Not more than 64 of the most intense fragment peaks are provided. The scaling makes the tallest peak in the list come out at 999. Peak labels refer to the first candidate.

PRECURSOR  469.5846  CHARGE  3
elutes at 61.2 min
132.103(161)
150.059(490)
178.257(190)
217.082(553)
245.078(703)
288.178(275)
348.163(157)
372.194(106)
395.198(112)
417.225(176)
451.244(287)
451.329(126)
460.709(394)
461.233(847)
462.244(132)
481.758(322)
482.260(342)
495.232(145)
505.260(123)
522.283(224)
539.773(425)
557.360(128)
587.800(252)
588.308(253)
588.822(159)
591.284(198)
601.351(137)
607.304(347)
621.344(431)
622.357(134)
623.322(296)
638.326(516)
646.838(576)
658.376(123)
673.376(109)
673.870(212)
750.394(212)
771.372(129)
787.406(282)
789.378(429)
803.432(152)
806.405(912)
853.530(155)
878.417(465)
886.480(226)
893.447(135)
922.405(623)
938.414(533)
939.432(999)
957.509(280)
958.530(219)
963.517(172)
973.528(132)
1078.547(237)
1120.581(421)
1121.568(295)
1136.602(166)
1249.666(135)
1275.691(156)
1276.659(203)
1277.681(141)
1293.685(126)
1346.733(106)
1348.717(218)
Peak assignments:
132.103 → y1
803.432 → y7
973.528 → y9
1136.602 → y10
601.351 → z5
658.376 → z6
787.406 → z7
886.480 → z8
957.509 → z9
1120.581 → z10
1276.659 → z11
505.260 → b4
587.800 → b10^2
638.326 → b11^2
288.178 → c2
451.244 → c3
522.283 → c4
621.344 → c5
750.394 → c6
963.517 → c8
482.260 → c8^2
1078.547 → c9
539.773 → c9^2
646.838 → c11^2
1275.691 → y11-NH3
958.530 → z9+H
806.405 → c7-H
Best candidate: NRYAVEGRDLTL, probability 99%
PTMs: none; Formula: C60H99N19O20; Backbone bonds with an ion: 11 of 11; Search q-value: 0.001; Precursor neutral mass: 1405.732 Da; Order not fixed by the main ion series: none
Probable second peptide in the scan: DEAKFPTM, 2+, precursor 469.72. Ions: y1 150.059, b2 245.078, y3 348.163, y4 495.232, b5 591.284, y5 623.322, b7 789.378

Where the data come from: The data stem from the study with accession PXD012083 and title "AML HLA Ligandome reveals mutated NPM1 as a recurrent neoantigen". Biological source: Homo sapiens. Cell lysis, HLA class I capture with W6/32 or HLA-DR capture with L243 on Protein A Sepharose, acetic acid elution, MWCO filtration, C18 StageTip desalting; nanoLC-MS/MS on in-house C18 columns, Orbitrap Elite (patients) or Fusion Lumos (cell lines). Conditions of this sample: clinical group: acute myeloid leukemia; extract: HLA-bound peptides (immunoprecipitation). The peptides under study were measured in the absence of a protease digestion step. MS2 fragmentation method: EThcD.